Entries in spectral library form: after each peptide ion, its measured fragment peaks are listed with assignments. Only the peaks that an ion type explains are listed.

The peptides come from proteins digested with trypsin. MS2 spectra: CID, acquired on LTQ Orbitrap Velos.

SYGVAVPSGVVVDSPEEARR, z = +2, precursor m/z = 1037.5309
402.259/0.02 <y3>;
440.250/0.03 <internal-PSGVV>;
460.220/0.05 <b5-H2O>;
478.228/0.03 <b5>;
531.299/0.04 <y4>;
539.319/0.03 <internal-PSGVVV>;
559.288/0.04 <b6-H2O>;
577.295/0.03 <b6>;
749.386/0.10 <y14^2>;
757.394/0.03 <y6>;
798.919/0.04 <y15^2>;
826.416/0.11 <y7-H2O>;
834.438/0.02 <y16^2>;
844.426/1.00 <y7>;
912.485/0.03 <y18^2>;
917.471/0.05 <b10>;
959.458/0.03 <y8>;
1016.537/0.03 <b11>;
1115.610/0.02 <b12>;
1212.628/0.02 <b13-H2O>;
1230.636/0.21 <b13>;
1480.740/0.13 <y14-NH3>;
1497.761/0.08 <y14>;
1899.942/0.02 <b19>
Certainty: 0.99

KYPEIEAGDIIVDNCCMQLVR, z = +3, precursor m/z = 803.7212
274.187/0.15 <y2>;
387.270/0.15 <y3>;
515.328/0.17 <y4>;
558.784/0.08 <b10^2>;
590.768/0.14 <y10^2>;
615.322/0.28 <b11^2>;
631.348/0.10 <b5>;
646.369/0.08 <y5>;
647.305/0.08 <y11^2>;
664.857/0.41 <b12^2>;
722.371/0.27 <b13^2>;
749.378/0.22 <y6>;
779.390/0.12 <b14^2>;
830.895/0.15 <b15^2>;
852.385/0.14 <y7>;
889.927/0.09 <y16^2>;
947.924/0.08 <b17^2>;
966.432/0.13 <y8>;
1011.949/0.17 <b18^2>;
1064.431/0.10 <y9-NH3>;
1068.494/0.48 <b19^2>;
1081.459/0.33 <y9>;
1109.513/0.14 <b20-NH3^2>;
1116.561/0.15 <b10>;
1118.029/1.00 <b20^2>;
1180.529/0.18 <y10>;
1229.643/0.17 <b11>
Certainty: 0.99